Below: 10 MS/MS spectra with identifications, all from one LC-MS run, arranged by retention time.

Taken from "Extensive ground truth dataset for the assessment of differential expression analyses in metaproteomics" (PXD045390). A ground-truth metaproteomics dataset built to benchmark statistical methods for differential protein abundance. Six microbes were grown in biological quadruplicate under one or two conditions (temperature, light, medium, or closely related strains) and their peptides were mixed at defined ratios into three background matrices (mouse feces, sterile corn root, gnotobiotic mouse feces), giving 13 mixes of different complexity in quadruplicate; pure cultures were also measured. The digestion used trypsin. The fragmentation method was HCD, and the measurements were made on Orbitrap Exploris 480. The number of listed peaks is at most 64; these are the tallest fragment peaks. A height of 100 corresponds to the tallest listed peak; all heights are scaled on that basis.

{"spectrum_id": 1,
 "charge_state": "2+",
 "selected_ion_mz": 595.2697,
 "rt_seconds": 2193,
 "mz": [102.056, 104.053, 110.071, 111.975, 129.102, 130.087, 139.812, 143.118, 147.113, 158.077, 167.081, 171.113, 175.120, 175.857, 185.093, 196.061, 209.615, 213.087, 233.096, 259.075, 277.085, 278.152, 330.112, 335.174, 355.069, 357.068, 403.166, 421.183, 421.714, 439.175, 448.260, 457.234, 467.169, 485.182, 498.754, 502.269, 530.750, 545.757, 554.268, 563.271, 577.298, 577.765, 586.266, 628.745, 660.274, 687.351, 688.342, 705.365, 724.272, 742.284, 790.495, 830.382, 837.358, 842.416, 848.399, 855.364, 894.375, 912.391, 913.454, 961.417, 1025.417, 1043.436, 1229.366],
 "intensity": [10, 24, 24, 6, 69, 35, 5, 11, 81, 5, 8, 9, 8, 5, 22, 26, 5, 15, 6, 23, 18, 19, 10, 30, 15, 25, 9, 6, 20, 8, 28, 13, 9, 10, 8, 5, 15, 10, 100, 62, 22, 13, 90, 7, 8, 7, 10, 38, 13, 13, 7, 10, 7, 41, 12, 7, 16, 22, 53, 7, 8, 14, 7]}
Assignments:
| m/z | ion |
|---|---|
| 586.266 | p-18^2 |
| 147.113 | y1 |
| 129.102 | y1-18 |
| 563.271 | p-64^2 |
| 913.454 | y8 |
| 842.416 | y7 |
| 705.365 | y6 |
| 130.087 | y1-17 |
| 335.174 | y3 |
| 448.260 | y4 |
| 110.071 | immonium H |
| 104.053 | immonium M |
| 259.075 | b2-18 |
| 577.298 | y5 |
| 912.391 | b8 |
| 421.714 | y7^2 |
| 278.152 | y2 |
| 277.085 | b2 |
| 894.375 | b8-18 |
| 213.087 | b2-64 |
| 530.750 | y9^2 |
| 1043.436 | b9 |
| 724.272 | b6-18 |
| 457.234 | y8^2 |
| 742.284 | b6 |
| 143.118 | internal-LG-28 |
| 688.342 | y6-17 |
| 330.112 | b3-18 |
| 102.056 | a1 |
| 485.182 | b4 |
| 171.113 | internal-LG |
| 467.169 | b4-18 |
| 498.754 | y9-64^2 |
| 1025.417 | b9-18 |
| 855.364 | b7 |
| 837.358 | b7-18 |
| 687.351 | y6-18 |
| 421.183 | b4-64 |
Best candidate: EM(ox)AHQELGMK (confidence 0.99)
Elemental formula: C48H80N14O17S2; Matched intensity: 73%; Cleavages seen: 9 of 9; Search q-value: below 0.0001

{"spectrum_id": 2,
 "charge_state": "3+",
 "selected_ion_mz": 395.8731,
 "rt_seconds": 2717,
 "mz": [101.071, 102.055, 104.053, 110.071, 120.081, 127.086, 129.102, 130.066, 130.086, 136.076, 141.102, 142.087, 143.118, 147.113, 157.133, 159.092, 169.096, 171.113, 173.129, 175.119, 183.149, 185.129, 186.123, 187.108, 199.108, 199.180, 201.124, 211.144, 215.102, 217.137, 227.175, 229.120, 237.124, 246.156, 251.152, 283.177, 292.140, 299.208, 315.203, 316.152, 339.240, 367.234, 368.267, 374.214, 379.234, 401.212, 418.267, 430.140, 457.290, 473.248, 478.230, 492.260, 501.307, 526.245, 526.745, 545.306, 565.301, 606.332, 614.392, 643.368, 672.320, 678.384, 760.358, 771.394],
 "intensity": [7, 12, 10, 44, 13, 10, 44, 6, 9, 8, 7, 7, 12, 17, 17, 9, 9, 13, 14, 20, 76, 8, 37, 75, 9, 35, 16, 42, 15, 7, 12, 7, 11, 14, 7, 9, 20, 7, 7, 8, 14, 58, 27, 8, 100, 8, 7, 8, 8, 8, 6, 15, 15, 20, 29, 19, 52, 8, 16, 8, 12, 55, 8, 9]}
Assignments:
| m/z | ion |
|---|---|
| 187.108 | b2 |
| 110.071 | immonium H |
| 175.119 | y1 |
| 672.320 | y6 |
| 104.053 | immonium M |
| 169.096 | b2-18 |
| 771.394 | y7 |
Best candidate: VSDIVVM(ox)GHGR (confidence 0.90)
Elemental formula: C49H84N16O16S; Matched intensity: 15%; Cleavages seen: 4 of 10; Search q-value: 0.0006

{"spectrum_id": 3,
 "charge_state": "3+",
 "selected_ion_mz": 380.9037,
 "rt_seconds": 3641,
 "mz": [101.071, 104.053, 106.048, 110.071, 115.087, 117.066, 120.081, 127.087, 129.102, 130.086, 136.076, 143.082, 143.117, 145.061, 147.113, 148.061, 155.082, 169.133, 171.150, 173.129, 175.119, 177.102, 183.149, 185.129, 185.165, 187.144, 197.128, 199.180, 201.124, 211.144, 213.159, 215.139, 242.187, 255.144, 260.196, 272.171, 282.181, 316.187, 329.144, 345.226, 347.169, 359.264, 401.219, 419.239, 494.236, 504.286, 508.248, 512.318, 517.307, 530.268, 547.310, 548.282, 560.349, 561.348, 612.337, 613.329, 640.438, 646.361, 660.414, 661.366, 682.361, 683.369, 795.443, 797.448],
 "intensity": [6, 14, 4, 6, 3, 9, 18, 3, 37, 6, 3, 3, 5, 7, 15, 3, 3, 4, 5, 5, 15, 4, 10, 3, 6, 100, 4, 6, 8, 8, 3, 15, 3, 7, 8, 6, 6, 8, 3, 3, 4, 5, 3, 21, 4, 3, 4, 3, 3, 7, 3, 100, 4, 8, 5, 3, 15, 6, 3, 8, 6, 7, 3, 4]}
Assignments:
| m/z | ion |
|---|---|
| 129.102 | y1-18 |
| 147.113 | y1 |
| 640.438 | y6 |
| 117.066 | a2 |
| 260.196 | y2 |
| 145.061 | b2 |
| 130.086 | y1-17 |
| 359.264 | y3 |
| 242.187 | y2-18 |
Best candidate: GSDLKPAIVIK (confidence 0.90)
Elemental formula: C52H93N13O15; Matched intensity: 17%; Cleavages seen: 5 of 10; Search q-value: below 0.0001

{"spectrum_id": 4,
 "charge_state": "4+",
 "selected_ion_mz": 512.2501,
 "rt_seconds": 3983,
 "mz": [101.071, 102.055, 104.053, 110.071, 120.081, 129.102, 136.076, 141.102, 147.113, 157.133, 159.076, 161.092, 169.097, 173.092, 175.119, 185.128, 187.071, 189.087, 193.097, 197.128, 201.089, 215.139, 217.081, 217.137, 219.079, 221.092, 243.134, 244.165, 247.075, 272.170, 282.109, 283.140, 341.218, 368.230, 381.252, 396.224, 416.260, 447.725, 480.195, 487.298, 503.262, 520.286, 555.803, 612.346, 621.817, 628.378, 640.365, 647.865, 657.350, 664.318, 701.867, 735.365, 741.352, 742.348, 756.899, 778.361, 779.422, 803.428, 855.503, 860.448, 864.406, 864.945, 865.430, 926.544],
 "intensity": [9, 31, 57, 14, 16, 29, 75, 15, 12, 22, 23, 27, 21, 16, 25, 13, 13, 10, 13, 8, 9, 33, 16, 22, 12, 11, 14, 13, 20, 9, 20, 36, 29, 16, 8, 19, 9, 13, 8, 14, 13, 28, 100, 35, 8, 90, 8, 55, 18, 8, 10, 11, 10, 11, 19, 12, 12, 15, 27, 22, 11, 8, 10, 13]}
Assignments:
| m/z | ion |
|---|---|
| 104.053 | immonium M |
| 102.055 | immonium E |
| 175.119 | y1 |
| 247.075 | b2 |
| 756.899 | y14^2 |
| 657.350 | y12^2 |
| 120.081 | immonium F |
| 110.071 | immonium H |
| 219.079 | a2 |
| 101.071 | immonium Q |
| 272.170 | y2 |
| 864.945 | y16^2 |
Best candidate: MDASEAQTDAHSFAALKPR (confidence 0.90)
Elemental formula: C86H136N26O30S; Matched intensity: 18%; Cleavages seen: 6 of 18; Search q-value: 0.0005

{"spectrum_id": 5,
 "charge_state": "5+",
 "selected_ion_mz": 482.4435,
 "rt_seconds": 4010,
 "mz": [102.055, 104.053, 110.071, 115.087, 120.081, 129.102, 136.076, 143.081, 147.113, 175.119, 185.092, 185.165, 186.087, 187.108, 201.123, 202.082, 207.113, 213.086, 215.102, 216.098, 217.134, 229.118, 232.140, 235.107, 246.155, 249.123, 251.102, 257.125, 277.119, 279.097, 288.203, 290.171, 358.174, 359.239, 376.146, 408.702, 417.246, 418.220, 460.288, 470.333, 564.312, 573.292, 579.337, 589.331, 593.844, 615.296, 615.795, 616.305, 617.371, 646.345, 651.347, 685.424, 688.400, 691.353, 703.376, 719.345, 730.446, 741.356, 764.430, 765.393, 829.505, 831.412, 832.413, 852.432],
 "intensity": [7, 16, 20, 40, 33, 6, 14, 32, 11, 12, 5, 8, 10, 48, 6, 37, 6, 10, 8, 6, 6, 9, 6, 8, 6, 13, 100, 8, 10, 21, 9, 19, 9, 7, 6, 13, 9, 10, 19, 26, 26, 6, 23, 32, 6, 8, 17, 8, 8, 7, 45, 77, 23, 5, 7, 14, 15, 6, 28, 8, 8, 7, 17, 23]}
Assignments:
| m/z | ion |
|---|---|
| 115.087 | a2 |
| 143.081 | b2 |
| 852.432 | y8 |
| 579.337 | y5 |
| 110.071 | immonium H |
| 290.171 | y5^2 |
| 175.119 | y1 |
| 288.203 | y2 |
| 257.125 | b3 |
| 765.393 | y7 |
| 102.055 | immonium E |
| 573.292 | y11^2 |
| 691.353 | y6-17 |
Best candidate: AANPSALDHC(cam)LIGHVSGEPGHLR (confidence 0.90)
Elemental formula: C102H162N34O32S; Matched intensity: 20%; Cleavages seen: 8 of 22; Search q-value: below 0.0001

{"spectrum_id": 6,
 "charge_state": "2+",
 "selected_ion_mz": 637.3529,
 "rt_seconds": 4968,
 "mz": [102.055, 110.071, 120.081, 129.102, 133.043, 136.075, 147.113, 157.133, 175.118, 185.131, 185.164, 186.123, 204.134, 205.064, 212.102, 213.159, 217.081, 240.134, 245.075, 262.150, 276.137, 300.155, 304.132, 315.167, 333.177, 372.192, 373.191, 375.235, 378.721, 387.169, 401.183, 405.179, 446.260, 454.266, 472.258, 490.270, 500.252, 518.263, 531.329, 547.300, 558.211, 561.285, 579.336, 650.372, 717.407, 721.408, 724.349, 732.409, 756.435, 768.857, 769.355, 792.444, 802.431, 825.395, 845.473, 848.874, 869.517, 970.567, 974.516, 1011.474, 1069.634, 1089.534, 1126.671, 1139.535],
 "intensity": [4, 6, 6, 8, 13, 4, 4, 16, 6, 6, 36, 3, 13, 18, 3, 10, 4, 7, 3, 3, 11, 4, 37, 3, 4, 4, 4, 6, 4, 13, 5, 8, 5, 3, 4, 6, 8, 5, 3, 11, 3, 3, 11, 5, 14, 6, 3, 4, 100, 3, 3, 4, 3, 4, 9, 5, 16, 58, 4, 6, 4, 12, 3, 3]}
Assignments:
| m/z | ion |
|---|---|
| 756.435 | y7 |
| 970.567 | y9 |
| 304.132 | b3 |
| 205.064 | b2 |
| 869.517 | y8 |
| 387.169 | b4-18 |
| 276.137 | a3 |
| 500.252 | b5-18 |
| 405.179 | b4 |
| 240.134 | b3-64 |
| 490.270 | a5 |
| 375.235 | y3 |
| 175.118 | y1 |
| 518.263 | b5 |
| 378.721 | y7^2 |
| 1069.634 | y10 |
| 531.329 | y5 |
| 454.266 | b5-64 |
| 262.150 | y2 |
Best candidate: M(ox)GVTLPQGVLSR (confidence 0.99)
Elemental formula: C54H96N16O17S; Matched intensity: 52%; Cleavages seen: 8 of 11; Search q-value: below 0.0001; Source protein: Conserved hypothetical exported protein (RL4521, Q1MAN3)
Apparently also in the isolation window: LVC(cam)PYHQWTYDLEGK (3+, m/z 636.97): y1 147.113, y2 204.134, b2 213.159, y3 333.177, b3 373.191, y4 446.260, y5 561.285, y6 724.349, y7 825.395, y8 1011.474, y9 1139.535

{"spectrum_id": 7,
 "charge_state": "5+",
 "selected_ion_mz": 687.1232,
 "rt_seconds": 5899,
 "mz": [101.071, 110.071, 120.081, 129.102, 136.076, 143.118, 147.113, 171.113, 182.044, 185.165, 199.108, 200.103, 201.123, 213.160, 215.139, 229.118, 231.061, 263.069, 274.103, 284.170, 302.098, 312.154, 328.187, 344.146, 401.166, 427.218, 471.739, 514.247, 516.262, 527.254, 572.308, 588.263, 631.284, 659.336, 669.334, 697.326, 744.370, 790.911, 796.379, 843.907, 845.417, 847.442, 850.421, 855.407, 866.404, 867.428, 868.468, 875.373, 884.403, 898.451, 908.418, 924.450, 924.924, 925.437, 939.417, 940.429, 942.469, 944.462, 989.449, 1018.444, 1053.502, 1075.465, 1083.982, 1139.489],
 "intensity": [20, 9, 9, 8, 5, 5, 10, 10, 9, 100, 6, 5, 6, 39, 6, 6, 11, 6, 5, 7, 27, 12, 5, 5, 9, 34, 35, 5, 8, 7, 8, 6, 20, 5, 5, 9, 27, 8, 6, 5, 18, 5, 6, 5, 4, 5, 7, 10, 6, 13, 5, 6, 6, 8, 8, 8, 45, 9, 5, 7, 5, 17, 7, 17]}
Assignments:
| m/z | ion |
|---|---|
| 185.165 | a2 |
| 942.469 | y8 |
| 213.160 | b2 |
| 471.739 | y8^2 |
| 427.218 | internal-PTLD |
| 744.370 | y6 |
| 302.098 | internal-DDA |
| 101.071 | immonium Q |
| 631.284 | y5 |
| 845.417 | y7 |
| 898.451 | b9 |
| 231.061 | internal-DD |
| 171.113 | internal-AV |
| 147.113 | y1 |
| 120.081 | immonium F |
| 401.166 | internal-DDAV |
| 110.071 | immonium H |
| 516.262 | y4 |
| 129.102 | y1-18 |
| 925.437 | y8-17 |
| 940.429 | y25^3 |
| 527.254 | y9-17^2 |
| 284.170 | y2 |
| 215.139 | internal-TI |
| 201.123 | internal-LD-28 |
| 229.118 | internal-LD |
| 199.108 | internal-PT |
| 328.187 | b3 |
| 1053.502 | y9-17 |
| 143.118 | internal-AV-28 |
| 136.076 | immonium Y |
| 344.146 | internal-LDD |
| 514.247 | b5 |
| 274.103 | internal-TGD |
Best candidate: VLDDAVGIDHGFM(ox)TTIHSYTGDQPTLDTMHK (confidence 0.90)
Elemental formula: C148H227N39O51S2; Matched intensity: 71%; Cleavages seen: 12 of 30; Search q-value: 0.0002

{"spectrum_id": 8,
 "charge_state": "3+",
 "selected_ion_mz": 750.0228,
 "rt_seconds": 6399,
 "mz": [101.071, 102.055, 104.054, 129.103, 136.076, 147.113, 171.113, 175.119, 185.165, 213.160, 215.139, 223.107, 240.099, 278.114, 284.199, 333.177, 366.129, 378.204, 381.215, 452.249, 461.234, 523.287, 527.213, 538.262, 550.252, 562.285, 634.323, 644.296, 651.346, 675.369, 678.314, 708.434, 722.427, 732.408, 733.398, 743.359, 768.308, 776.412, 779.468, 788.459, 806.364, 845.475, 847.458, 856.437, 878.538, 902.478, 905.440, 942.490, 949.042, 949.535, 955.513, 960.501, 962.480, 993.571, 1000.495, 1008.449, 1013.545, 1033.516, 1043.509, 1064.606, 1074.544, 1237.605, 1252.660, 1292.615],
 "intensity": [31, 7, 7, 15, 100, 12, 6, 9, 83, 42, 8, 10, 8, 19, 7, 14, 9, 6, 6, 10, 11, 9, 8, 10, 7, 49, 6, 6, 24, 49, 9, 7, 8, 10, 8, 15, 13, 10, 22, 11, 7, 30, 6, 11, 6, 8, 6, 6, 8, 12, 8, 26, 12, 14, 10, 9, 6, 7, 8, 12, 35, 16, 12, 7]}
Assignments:
| m/z | ion |
|---|---|
| 779.468 | y7 |
| 129.103 | y1-18 |
| 993.571 | y9 |
| 768.308 | b8 |
| 1252.660 | y12 |
| 1064.606 | y10 |
| 147.113 | y1 |
| 527.213 | b11^2 |
| 708.434 | y6 |
| 104.054 | immonium M |
| 878.538 | y8 |
| 378.204 | y3-17 |
Best candidate: ANSGHPGM(ox)PMGMADVATVLFTK (confidence 0.90)
Elemental formula: C96H154N26O30S3; Matched intensity: 14%; Cleavages seen: 9 of 21; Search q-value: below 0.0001
Apparently also in the isolation window: IVADTENLVKEYEQQYNDGLITQGEK (4+, m/z 750.12): b2 213.160, b3 284.199, y3 333.177, y4 461.234, y5 562.285, y6 675.369, b7 743.359, y8 845.475, b8 856.437, b9 955.513, y9 960.501, y10 1074.544, y11 1237.605

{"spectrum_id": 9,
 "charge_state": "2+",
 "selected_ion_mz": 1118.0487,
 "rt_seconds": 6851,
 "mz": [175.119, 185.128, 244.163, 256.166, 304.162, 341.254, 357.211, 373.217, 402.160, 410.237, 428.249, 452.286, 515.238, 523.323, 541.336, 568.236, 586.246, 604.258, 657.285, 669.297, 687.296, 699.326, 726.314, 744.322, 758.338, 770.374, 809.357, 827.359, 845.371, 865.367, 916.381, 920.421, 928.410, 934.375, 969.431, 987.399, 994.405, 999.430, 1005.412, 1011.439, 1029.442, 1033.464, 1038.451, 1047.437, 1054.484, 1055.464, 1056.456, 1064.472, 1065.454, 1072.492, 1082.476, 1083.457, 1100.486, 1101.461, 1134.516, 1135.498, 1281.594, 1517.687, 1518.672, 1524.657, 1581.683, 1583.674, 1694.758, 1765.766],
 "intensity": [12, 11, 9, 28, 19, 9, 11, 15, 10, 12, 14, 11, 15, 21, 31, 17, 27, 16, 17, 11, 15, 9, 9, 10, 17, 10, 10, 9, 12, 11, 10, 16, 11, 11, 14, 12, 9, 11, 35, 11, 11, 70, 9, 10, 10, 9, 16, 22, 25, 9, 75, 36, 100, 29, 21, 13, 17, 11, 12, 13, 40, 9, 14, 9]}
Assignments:
| m/z | ion |
|---|---|
| 1033.464 | y9 |
| 1581.683 | y14 |
| 541.336 | b6 |
| 256.166 | b3 |
| 1134.516 | y10 |
| 523.323 | b6-18 |
| 304.162 | y2 |
| 1281.594 | y11 |
| 515.238 | y4-17 |
| 1694.758 | y15 |
| 1524.657 | y13 |
| 175.119 | y1 |
| 865.367 | y7 |
| 452.286 | b5-18 |
| 185.128 | b2 |
| 357.211 | internal-AITA |
| 1517.687 | y14-64 |
| 402.160 | y3-17 |
Best candidate: ALAITALGNEFTPAGEM(ox)IDER (confidence 0.99)
Elemental formula: C96H155N25O34S; Matched intensity: 32%; Cleavages seen: 11 of 20; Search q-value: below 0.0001

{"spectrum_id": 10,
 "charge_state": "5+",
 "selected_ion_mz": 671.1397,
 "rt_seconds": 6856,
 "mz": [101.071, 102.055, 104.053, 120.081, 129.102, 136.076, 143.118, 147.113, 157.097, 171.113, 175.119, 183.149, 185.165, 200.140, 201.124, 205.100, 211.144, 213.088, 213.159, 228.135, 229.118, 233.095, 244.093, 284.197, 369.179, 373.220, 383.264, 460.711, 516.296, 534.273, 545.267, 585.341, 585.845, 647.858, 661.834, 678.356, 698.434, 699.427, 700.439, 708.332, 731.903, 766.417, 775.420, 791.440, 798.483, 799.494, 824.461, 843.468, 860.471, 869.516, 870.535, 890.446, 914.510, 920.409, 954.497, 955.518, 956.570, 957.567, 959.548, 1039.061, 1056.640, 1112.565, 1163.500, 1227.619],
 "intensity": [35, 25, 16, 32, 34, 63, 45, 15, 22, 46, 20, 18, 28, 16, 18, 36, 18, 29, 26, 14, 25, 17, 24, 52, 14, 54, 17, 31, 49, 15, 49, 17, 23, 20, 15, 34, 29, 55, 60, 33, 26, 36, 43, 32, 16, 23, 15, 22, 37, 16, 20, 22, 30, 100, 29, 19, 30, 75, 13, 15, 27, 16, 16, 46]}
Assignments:
| m/z | ion |
|---|---|
| 920.409 | y8 |
| 136.076 | immonium Y |
| 373.220 | y3 |
| 284.197 | internal-IGL |
| 545.267 | y5 |
| 775.420 | b16^2 |
| 860.471 | b18^2 |
| 766.417 | b16-18^2 |
| 101.071 | immonium Q |
| 708.332 | y6 |
| 460.711 | y8^2 |
| 731.903 | b15^2 |
| 102.055 | immonium E |
| 647.858 | b13^2 |
| 175.119 | y1 |
| 1163.500 | y10 |
| 104.053 | immonium M |
Best candidate: MPAVHGAPIHIGLPASIGIENLDQPDYGDPTR (confidence 0.90)
Elemental formula: C148H231N41O46S; Matched intensity: 34%; Cleavages seen: 10 of 31; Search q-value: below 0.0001